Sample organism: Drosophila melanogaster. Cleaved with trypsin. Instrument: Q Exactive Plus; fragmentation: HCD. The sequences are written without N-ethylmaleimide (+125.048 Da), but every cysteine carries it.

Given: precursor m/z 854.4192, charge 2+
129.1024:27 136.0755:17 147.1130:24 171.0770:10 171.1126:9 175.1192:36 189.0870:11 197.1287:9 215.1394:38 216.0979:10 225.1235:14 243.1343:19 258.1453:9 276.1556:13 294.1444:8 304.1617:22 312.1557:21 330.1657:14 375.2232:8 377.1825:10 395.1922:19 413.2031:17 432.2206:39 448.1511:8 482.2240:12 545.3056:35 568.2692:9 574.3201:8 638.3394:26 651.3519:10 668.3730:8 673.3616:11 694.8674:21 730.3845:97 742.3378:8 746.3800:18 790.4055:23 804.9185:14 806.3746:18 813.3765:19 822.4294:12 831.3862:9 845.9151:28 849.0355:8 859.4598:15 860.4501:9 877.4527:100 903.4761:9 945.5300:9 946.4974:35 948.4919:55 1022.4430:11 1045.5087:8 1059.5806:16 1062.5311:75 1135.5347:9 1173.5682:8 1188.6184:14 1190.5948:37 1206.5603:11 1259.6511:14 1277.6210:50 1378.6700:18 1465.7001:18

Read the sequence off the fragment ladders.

A neutral mass of 1706.824 Da follows from the precursor at m/z 854.4192 with charge 2+.

Starting from water plus a proton (19.018), the y series reads from the C-terminus:
y1 175.1192: +156.1014 = R
y2 304.1617: +129.0425 = E
y3 432.2206: +128.0589 = Q
y4 545.3056: +113.0850 = L/I
y5 673.3616: +128.0560 = Q
y6 730.3845: +57.0229 = G
y7 877.4527: +147.0682 = F
y8 948.4919: +71.0392 = A
y9 1062.5311: +114.0392 = N
y10 1190.5948: +128.0637 = Q
y11 1277.6210: +87.0262 = S
y12 1378.6700: +101.0490 = T
y13 1465.7001: +87.0301 = S
Intact peptide (MH+) less the final y ion: 242.13 = a gap consistent with E + L/I, or K + N

The b ions, taken from the N-terminus, build up from a proton (1.007):
b2 243.1343: +242.1270 = a gap consistent with E + L/I, or K + N
b3 330.1657: +87.0314 = S
b? 831.3862: +501.2205 = an unresolved gap

From these steps alone: [242.1270 Da]STSQNAFGQLQER. Each L may be isoleucine.

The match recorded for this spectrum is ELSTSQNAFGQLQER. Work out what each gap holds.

EL weighs 242.127, for the gap of 242.1270.
Peptide mass: 1706.822 Da (calculated).

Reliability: very strong
Assigned peaks: y7 at 877.45 | y6 at 730.38 | y9 at 1062.53 | y8 at 948.49 | y11 at 1277.62 | y3 at 432.22 | a2 at 215.14 | y10 at 1190.59 | y1 at 175.12 | y4 at 545.31 | y2 at 304.16 | b3-18 at 312.16 | b8-18 at 813.38 | b2 at 243.13 | y12 at 1378.67 | y13 at 1465.70 | b4-18 at 413.20 | b2-18 at 225.12 | b3 at 330.17 | y5 at 673.36 | internal ST at 189.09 | internal ST-18 at 171.08 | internal SQ at 216.10 | b8 at 831.39 | y10-17 at 1173.57 | y9-17 at 1045.51 | b7-18 at 742.34